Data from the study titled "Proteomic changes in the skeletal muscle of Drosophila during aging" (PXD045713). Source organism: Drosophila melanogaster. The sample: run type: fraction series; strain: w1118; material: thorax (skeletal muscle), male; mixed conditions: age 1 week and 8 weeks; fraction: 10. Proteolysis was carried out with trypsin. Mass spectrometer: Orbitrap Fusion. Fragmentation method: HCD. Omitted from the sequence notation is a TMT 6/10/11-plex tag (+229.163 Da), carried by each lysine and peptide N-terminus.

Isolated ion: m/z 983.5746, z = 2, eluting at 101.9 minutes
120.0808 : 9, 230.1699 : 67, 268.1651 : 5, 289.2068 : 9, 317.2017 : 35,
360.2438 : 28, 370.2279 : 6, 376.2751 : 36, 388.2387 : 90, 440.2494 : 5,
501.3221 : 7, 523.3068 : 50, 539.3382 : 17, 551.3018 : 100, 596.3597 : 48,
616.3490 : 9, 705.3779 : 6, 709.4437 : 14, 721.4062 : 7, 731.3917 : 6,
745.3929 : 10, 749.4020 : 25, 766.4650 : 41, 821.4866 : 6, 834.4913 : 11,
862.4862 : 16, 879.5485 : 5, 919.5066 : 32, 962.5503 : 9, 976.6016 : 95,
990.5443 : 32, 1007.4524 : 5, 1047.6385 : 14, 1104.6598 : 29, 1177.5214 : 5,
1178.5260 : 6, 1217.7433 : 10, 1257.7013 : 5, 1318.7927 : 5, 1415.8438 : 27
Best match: SAYPTLGAPLGLGYK [0.99]
Calculated monoisotopic mass: 1965.1341 Da; Error: +0.3 ppm; Bonds covered: 14 of 14; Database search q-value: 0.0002; Source protein: GEO08383p1 (Dmel\CG13065, Q9VV13); Position in protein: 112-126; Residues whose order the peaks leave open: none
Peak annotations: 551.3018: b3, 976.6016: y7, 388.2387: b2, 230.1699: intact tag, 523.3068: a3, 596.3597: y3, 766.4650: y5, 376.2751: y1, 317.2017: b1, 990.5443: b8, 919.5066: b7, 1104.6598: y9, 360.2438: a2, 1415.8438: y12, 749.4020: b5, 539.3382: y2, 862.4862: b6, 709.4437: y4, 1047.6385: y8, 834.4913: a6, 1217.7433: y10, 962.5503: a8, 289.2068: a1, 721.4062: a5, 370.2279: b2-H2O, 731.3917: b5-H2O, 268.1651: internal-PLG, 879.5485: y6, 1257.7013: b11, 1318.7927: y11, 440.2494: internal-PTLGA
Another precursor seems to contribute: SLADEM[+15.9949]DSTFAELAGY (2+, m/z 982.95): 501.3221: b3, 616.3490: b4, 745.3929: b5, 1007.4524: b7